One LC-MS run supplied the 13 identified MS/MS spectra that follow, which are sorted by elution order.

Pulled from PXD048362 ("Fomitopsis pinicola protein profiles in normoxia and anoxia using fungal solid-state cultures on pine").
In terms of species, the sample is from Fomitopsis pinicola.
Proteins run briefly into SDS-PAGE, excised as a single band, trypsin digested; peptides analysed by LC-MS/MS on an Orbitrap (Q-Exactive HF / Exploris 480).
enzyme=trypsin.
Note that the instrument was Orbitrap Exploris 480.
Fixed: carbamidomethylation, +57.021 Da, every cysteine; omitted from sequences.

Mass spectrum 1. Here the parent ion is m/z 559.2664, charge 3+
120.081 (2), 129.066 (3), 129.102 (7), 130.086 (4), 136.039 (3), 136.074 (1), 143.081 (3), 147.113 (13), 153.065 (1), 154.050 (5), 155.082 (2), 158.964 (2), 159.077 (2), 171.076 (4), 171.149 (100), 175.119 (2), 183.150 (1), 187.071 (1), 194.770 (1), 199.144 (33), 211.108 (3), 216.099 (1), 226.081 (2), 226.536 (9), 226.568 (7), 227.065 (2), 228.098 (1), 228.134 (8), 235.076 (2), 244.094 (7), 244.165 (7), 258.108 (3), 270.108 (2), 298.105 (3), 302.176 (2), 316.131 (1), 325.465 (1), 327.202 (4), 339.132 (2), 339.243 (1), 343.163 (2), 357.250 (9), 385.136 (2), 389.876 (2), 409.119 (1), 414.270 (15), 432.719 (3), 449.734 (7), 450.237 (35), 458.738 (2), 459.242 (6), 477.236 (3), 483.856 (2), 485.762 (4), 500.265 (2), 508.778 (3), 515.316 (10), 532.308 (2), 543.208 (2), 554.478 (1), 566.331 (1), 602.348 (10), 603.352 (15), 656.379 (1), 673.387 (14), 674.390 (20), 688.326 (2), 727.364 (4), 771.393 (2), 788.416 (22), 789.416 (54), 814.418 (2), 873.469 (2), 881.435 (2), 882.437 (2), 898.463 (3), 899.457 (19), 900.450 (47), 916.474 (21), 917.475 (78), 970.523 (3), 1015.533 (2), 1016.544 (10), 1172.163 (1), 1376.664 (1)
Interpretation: SM(ox)GAEVDPTDDKAVPK
Confidence: high, 90%
Runners-up: none
Annotated peaks: [(414.270, "y4"), (147.113, "y1"), (129.102, "y1-18"), (244.165, "y2"), (130.086, "y1-17"), (171.076, "b2-64"), (485.762, "y9^2"), (970.523, "y9"), (235.076, "b2"), (873.469, "y8"), (228.098, "b3-64")]
Another precursor seems to contribute: VVQDASTGPLK/2 at m/z 557.81, with b2 199.144, b3 327.202, y3 357.250, y5 515.316, y6 602.348, y7 673.387, y8 788.416, y9 916.474

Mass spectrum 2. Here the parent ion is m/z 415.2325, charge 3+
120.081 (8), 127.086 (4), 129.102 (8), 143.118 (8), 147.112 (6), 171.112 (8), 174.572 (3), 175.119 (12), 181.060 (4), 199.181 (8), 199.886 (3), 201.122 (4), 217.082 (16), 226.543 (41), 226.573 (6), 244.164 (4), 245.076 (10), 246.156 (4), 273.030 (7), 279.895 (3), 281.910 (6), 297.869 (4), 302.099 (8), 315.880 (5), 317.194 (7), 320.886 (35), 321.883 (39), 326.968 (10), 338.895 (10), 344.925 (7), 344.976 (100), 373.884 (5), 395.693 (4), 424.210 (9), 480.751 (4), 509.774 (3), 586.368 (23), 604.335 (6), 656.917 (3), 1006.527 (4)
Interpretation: VALIGPNM(ox)KER
Confidence: high, 90%
Runners-up: none
Annotated peaks: [(175.119, "y1"), (424.210, "y7^2"), (171.112, "b2"), (143.118, "a2"), (480.751, "y8^2"), (395.693, "y6^2")]

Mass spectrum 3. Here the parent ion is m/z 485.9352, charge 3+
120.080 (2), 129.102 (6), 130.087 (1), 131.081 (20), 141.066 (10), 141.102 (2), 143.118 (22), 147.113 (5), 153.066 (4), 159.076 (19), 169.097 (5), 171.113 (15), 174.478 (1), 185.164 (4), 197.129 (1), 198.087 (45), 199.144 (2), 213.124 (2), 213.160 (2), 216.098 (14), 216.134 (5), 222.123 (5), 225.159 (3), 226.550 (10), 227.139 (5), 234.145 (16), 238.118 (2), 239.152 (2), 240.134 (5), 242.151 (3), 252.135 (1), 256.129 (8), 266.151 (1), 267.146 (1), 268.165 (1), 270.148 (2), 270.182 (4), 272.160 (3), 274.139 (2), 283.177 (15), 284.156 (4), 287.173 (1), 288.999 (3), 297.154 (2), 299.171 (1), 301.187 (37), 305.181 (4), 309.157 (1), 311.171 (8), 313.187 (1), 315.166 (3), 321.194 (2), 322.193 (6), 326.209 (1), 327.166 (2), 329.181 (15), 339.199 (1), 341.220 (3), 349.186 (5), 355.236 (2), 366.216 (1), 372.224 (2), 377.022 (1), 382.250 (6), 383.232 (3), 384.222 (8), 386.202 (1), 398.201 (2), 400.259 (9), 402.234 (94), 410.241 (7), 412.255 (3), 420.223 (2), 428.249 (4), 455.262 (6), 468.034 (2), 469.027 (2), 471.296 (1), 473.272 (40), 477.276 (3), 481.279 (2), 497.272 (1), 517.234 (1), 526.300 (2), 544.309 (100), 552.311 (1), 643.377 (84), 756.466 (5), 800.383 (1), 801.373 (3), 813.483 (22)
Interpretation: AEAARKADAVAPASK
Confidence: high, 90%
Runners-up: none
Annotated peaks: [(402.234, "y4"), (643.377, "y7"), (473.272, "y5"), (234.145, "y2"), (384.222, "y4-18"), (256.129, "int. PAS"), (322.193, "y7^2"), (129.102, "y1-18"), (455.262, "y5-18"), (216.134, "y2-18"), (147.113, "y1"), (240.134, "int. APA"), (305.181, "y3"), (315.166, "int. KAD"), (242.151, "int. AVA"), (327.166, "int. APAS"), (238.118, "int. PAS-18"), (313.187, "y7-18^2"), (339.199, "int. AVAP"), (130.087, "y1-17"), (386.202, "int. KADA"), (287.173, "y3-18"), (268.165, "int. VAP")]

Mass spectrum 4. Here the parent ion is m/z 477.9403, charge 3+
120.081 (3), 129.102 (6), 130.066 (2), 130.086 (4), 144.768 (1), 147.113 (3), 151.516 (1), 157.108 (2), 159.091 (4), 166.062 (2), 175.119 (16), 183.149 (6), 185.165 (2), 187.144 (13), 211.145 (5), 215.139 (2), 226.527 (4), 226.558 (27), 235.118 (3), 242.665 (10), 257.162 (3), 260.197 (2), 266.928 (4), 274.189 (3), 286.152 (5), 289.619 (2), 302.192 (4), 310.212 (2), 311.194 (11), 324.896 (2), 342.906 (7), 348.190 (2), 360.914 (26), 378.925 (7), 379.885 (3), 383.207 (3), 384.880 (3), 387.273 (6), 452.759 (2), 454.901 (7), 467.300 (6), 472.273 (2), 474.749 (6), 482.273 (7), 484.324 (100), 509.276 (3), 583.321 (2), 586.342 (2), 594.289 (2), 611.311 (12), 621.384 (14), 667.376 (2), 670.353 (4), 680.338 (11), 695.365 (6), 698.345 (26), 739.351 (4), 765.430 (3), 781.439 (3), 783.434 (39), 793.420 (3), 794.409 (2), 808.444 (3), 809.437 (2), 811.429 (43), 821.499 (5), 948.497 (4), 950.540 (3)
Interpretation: REPVESIHPIVR
Confidence: very high, 99%
Runners-up: none
Annotated peaks: [(484.324, "y4"), (811.429, "b7"), (783.434, "a7"), (698.345, "b6"), (175.119, "y1"), (621.384, "y5"), (611.311, "b5"), (680.338, "b6-18"), (311.194, "y5^2"), (242.665, "y4^2"), (482.273, "b4"), (474.749, "b8^2"), (183.149, "int. PI-28"), (387.273, "y3"), (467.300, "y4-17"), (286.152, "b2"), (211.145, "int. PI"), (821.499, "y7"), (948.497, "b8"), (670.353, "a6"), (257.162, "y2-17"), (274.189, "y2"), (793.420, "b7-18"), (383.207, "b3"), (235.118, "int. HP"), (950.540, "y8"), (157.108, "y1-18"), (594.289, "b5-17"), (794.409, "b7-17"), (472.273, "precursor-17^3"), (583.321, "a5"), (310.212, "int. PIV")]

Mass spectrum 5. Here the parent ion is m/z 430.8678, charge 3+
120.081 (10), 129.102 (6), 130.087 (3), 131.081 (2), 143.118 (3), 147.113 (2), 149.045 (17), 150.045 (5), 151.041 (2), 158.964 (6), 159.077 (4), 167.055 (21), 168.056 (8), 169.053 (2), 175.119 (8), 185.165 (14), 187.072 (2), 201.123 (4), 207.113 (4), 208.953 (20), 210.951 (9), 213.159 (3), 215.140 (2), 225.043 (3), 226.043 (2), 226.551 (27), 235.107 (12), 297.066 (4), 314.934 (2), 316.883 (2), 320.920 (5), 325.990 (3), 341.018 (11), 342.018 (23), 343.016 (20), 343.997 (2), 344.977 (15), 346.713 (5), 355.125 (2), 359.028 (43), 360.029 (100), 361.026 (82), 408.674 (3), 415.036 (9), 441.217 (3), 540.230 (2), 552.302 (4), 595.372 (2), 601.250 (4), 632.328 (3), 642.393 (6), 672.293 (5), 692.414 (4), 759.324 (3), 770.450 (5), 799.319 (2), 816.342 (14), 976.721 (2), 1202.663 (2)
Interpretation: VIDFGSACHER
Confidence: high, 90%
Runners-up: none
Annotated peaks: [(816.342, "y7"), (185.165, "a2"), (120.081, "immonium F"), (175.119, "y1"), (672.293, "y5"), (601.250, "y4"), (213.159, "b2"), (408.674, "y7^2"), (441.217, "y3"), (759.324, "y6"), (799.319, "y7-17")]

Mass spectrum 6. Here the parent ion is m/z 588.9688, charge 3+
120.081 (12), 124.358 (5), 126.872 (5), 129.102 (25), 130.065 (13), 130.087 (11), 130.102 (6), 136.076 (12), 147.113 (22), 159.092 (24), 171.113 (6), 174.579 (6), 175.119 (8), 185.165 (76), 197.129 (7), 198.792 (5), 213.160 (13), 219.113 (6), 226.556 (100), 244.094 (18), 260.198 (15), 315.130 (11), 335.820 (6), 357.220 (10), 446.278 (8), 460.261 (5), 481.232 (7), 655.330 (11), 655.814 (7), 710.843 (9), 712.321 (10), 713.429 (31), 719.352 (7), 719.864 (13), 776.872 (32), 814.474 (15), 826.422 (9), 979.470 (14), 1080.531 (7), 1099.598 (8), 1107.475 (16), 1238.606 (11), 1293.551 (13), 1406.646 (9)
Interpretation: LVDQAYQDRTEWIK
Confidence: very high, 99%
Runners-up: none
Annotated peaks: [(185.165, "a2"), (776.872, "y12^2"), (129.102, "y1-18"), (159.092, "immonium W"), (147.113, "y1"), (260.198, "y2"), (213.160, "b2"), (136.076, "immonium Y"), (1238.606, "y9"), (130.087, "y1-17"), (315.130, "int. DQA"), (655.330, "y10^2"), (826.422, "y13^2"), (710.843, "y11-17^2"), (446.278, "y3"), (719.352, "y11^2")]

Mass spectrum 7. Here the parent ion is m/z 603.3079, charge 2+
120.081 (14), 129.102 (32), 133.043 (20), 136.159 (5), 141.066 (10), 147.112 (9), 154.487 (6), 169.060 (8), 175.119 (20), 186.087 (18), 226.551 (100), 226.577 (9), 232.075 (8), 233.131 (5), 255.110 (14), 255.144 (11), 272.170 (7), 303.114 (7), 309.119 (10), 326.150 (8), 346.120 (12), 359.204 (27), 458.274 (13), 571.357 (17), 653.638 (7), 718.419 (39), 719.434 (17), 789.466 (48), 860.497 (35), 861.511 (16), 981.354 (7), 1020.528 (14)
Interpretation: ANCAAFLVSPR
Confidence: very high, 99%
Runners-up: none
Annotated peaks: [(789.466, "y7"), (718.419, "y6"), (860.497, "y8"), (359.204, "y3"), (175.119, "y1"), (133.043, "immonium C(cam)"), (186.087, "b2"), (571.357, "y5"), (1020.528, "y9"), (120.081, "immonium F"), (458.274, "y4"), (346.120, "b3"), (255.144, "y2-17"), (232.075, "int. CA"), (169.060, "b2-17"), (272.170, "y2"), (303.114, "int. CAA")]

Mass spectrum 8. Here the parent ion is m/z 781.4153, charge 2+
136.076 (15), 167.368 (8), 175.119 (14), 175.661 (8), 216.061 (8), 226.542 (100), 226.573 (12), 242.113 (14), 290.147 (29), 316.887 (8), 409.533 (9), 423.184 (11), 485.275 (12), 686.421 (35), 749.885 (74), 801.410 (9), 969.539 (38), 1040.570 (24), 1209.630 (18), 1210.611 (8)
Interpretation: STAYVAPADPSITLR
Confidence: high, 90%
Runners-up: none
Annotated peaks: [(969.539, "y9"), (686.421, "y6"), (1040.570, "y10"), (136.076, "immonium Y"), (242.113, "b3-18"), (175.119, "y1"), (485.275, "y9^2"), (423.184, "b4")]

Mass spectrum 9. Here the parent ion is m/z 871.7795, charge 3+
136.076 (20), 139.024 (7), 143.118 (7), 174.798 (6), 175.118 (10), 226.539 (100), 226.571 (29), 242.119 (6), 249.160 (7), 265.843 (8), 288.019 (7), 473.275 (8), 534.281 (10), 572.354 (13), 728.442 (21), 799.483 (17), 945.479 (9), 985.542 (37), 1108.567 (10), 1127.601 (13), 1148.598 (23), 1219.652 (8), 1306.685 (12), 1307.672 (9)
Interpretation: AVGM(ox)GRPFLYAQSAYGEAGVVQAVR
Confidence: high, 90%
Runners-up: none
Annotated peaks: [(985.542, "y10"), (1148.598, "y11"), (728.442, "y7"), (136.076, "immonium Y"), (799.483, "y8"), (572.354, "y5"), (1306.685, "y13"), (1108.567, "b10"), (175.118, "y1"), (1307.672, "b12"), (473.275, "y4"), (1219.652, "y12"), (143.118, "a2")]

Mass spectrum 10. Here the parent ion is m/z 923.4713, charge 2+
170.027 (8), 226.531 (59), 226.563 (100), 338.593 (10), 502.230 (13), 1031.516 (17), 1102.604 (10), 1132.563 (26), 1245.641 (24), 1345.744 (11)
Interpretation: VCELVITGQGDSVELAR
Confidence: high, 90%
Runners-up: none
Annotated peaks: [(1132.563, "y11"), (1245.641, "y12"), (1031.516, "y10"), (502.230, "b4")]

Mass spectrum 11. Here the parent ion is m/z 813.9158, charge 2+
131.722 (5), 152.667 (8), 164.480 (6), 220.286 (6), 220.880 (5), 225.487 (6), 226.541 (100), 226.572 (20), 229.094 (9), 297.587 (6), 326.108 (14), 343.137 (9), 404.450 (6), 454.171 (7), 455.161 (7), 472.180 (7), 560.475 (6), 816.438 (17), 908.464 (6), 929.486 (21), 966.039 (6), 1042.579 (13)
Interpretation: NNNELINPGQSIWK
Confidence: high, 90%
Runners-up: none
Annotated peaks: [(929.486, "y8"), (326.108, "b3-17"), (1042.579, "y9"), (229.094, "b2"), (343.137, "b3"), (472.180, "b4"), (454.171, "b4-18")]

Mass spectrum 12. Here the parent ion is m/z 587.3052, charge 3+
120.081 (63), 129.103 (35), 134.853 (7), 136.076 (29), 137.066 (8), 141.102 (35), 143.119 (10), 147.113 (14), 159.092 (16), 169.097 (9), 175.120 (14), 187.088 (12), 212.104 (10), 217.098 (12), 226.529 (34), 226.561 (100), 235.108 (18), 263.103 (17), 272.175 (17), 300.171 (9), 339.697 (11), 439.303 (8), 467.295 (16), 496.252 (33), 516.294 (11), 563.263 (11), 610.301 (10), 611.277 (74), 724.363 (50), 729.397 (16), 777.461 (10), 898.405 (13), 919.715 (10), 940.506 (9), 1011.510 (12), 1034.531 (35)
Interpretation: LWLQHALTAYTDAEK
Confidence: high, 90%
Runners-up: none
Annotated peaks: [(129.103, "y1-18"), (136.076, "immonium Y"), (272.175, "a2"), (159.092, "immonium W"), (147.113, "y1"), (898.405, "y8"), (1011.510, "y9"), (563.263, "y5"), (610.301, "y11^2"), (300.171, "b2")]

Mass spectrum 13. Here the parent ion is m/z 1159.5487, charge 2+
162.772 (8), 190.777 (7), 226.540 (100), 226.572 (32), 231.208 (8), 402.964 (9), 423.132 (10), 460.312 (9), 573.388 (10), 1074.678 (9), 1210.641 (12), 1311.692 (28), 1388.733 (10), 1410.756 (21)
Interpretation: AEADFCDVVTGDSYNTLLSLK
Confidence: high, 90%
Runners-up: none
Annotated peaks: [(1311.692, "y12"), (1410.756, "y13"), (1210.641, "y11"), (573.388, "y5"), (460.312, "y4")]